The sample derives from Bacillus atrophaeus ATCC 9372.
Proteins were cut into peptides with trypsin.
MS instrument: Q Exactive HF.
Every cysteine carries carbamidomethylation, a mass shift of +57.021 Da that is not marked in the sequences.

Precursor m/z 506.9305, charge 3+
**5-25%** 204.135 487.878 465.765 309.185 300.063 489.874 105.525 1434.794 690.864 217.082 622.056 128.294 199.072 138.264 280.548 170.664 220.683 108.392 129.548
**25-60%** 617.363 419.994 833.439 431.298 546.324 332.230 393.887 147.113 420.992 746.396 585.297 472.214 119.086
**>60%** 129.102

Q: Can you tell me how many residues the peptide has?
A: 14 residues.

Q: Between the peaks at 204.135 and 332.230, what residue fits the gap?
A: Gap of 128.095 observed, consistent with residue mass 128.095 for lysine (K).

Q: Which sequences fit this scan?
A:
1. NNKDITSEADVKGK 0.99

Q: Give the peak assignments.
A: y1 +K (147.113), y2 +G (204.135), y3 +K (332.230), y4 +V (431.298), y5 +D (546.324), y6 +A (617.363), y6++ (309.185), y8 +SE (833.439), b4 (472.214), b5 +I (585.297), y1-H2O (129.102), internal SE-H2O (199.072), internal SE (217.082)